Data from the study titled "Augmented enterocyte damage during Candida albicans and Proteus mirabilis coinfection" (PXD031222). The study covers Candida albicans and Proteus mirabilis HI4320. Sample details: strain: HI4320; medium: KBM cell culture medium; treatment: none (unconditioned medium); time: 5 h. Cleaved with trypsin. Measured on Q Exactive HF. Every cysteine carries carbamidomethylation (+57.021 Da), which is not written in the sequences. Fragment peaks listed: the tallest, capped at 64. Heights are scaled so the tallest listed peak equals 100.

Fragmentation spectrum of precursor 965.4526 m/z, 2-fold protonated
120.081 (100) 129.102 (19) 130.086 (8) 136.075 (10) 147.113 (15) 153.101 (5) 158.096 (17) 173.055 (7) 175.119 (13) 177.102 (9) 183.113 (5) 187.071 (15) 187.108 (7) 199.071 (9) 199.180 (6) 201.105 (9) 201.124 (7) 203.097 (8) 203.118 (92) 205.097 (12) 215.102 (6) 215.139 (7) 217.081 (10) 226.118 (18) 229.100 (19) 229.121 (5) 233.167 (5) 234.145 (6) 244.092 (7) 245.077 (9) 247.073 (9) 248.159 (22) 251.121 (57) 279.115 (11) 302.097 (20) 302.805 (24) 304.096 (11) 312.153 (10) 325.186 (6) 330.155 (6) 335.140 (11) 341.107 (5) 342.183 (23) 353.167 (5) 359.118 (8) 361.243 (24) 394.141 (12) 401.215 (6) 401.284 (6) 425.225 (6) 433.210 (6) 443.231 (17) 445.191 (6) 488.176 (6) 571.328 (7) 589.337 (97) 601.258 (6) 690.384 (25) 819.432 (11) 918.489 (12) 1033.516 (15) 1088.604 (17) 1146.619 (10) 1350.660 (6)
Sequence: FMDGEGFLDVETPMLTK
Posterior probability: 99%
Modifications: none
Theoretical neutral mass: 1928.8900 Da
Mass error: +0.3 ppm
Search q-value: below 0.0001
Source protein: Aspartate--tRNA ligase (aspS, B4ETP3)
Residues: 151-167
Species: Proteus mirabilis
Precursor neutral mass: 1928.891 Da
Residues the ladder does not order: F1-M2, G4-F7, P13-M14
Fragment matches:
- imm F, 120.081
- y1-H2O+, 129.102
- y1-NH3+, 130.086
- y1+, 147.113
- int. DG, 173.055
- int. GF-CO, 177.102
- int. GE, 187.071
- int. DV-CO, 187.108
- int. PM-CO, 201.105
- int. GF, 205.097
- int. DV, 215.102
- int. LT, 215.139
- int. PM, 229.100
- int. GEG, 244.092
- int. MD, 247.073
- y2+, 248.159
- a2+, 251.121
- b2+, 279.115
- int. DGE, 302.097
- int. MDG, 304.096
- int. PML, 342.183
- int. DGEG, 359.118
- y3+, 361.243
- b3+, 394.141
- int. GFLD, 433.210
- int. TPML, 443.231
- int. DVET, 445.191
- y5-H2O+, 571.328
- y5+, 589.337
- y6+, 690.384
- y7+, 819.432
- y8+, 918.489
- y9+, 1033.516
- y10+, 1146.619